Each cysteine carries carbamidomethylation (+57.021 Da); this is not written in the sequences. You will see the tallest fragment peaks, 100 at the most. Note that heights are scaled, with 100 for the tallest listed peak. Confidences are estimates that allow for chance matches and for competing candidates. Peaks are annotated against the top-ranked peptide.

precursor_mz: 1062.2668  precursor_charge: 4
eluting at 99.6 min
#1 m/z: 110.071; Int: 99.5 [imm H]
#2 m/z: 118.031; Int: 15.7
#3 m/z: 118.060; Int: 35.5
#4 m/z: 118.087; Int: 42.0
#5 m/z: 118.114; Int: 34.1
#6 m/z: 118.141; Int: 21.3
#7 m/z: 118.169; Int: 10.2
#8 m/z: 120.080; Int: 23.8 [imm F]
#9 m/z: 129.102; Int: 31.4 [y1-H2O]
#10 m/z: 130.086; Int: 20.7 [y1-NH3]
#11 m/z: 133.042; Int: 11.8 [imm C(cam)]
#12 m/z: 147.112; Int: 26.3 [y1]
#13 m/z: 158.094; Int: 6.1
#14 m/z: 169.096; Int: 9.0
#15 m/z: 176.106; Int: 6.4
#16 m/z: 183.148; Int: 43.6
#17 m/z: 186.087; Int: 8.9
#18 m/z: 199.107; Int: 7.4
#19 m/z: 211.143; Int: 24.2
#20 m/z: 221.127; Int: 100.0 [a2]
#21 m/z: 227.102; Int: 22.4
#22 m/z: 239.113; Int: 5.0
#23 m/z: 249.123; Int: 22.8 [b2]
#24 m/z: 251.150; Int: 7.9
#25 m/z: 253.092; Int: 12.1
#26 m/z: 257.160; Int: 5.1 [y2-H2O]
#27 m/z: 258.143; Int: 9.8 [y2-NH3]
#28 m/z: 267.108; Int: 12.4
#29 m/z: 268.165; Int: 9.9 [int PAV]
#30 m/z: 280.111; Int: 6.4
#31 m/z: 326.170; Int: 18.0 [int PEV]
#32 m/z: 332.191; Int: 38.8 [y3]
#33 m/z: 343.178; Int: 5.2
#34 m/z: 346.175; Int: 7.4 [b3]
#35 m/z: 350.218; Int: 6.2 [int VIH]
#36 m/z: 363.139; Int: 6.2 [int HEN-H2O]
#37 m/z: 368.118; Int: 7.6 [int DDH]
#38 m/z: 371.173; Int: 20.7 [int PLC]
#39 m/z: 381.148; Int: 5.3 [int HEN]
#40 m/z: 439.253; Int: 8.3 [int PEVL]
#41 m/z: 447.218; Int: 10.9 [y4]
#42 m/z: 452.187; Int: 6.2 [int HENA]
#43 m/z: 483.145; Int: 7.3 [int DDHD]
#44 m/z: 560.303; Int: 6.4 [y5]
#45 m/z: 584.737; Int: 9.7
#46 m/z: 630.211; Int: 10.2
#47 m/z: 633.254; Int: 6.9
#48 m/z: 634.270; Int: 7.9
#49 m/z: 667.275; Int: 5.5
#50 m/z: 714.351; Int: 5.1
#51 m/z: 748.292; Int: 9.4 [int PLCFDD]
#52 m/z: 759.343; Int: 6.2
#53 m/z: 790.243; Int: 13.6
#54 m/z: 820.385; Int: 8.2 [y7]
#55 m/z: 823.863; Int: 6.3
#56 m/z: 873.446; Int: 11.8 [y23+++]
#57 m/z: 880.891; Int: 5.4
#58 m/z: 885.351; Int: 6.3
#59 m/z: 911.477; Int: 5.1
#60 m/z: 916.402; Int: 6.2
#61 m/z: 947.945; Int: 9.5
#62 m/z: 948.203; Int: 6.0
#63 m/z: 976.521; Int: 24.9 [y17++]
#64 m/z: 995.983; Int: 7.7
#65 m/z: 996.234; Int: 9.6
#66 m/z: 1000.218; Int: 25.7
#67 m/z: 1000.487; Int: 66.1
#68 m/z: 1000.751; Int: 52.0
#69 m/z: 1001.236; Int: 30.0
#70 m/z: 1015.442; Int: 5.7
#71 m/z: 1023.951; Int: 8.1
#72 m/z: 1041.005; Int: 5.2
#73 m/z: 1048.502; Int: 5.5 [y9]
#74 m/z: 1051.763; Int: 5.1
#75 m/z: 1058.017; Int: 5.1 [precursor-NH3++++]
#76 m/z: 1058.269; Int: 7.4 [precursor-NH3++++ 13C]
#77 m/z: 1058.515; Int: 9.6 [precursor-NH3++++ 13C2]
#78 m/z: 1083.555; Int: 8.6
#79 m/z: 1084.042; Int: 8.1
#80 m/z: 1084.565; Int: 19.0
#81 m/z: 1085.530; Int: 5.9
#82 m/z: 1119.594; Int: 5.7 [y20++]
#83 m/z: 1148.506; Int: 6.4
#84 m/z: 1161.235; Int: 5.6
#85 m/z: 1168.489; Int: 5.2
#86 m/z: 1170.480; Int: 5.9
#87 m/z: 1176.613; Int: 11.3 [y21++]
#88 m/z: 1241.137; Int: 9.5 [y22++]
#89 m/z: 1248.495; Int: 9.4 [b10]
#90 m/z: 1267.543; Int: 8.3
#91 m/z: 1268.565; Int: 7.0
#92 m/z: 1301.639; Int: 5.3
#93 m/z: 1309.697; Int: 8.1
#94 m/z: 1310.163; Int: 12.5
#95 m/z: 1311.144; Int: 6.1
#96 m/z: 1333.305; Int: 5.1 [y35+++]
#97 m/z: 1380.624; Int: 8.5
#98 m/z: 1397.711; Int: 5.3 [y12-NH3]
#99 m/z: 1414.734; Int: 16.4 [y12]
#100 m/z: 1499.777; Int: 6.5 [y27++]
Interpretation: TFPLCFDDHDPAVIHENASQPEVLVPIRLDMEIDGQK
Match probability: 90%
Chemical formula: C187H289N49O60S2
Theoretical neutral mass: 4245.0511 Da
Precursor mass error: -3.1 ppm
Organism: Homo sapiens
Order not shown by the fragments: T1-F2, L4-D10, P11-I14, A18-Q20, P21-V25, P26-R28, L29-D30, M31-E32, G35-Q36

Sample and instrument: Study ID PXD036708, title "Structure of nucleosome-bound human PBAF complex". This sample is of Homo sapiens origin. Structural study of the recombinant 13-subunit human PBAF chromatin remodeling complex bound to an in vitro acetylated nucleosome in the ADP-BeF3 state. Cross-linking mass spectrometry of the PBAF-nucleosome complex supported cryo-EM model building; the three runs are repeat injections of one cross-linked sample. PBAF (expressed in Expi293F cells) mixed 1:1 with acetylated nucleosome plus ADP-BeF3, cross-linked with DSS, acetone precipitated, reduced, alkylated, trypsin digested, C18 desalted; EASY-nLC, Q Exactive DDA, pLink2 analysis. Recorded for this sample: strain: Expi293F; material: purified recombinant PBAF complex bound to acetylated nucleosome; treatment: DSS cross-linking with ADP-BeF3. Cleavage enzyme: trypsin. MS/MS on Q Exactive, fragmentation by HCD.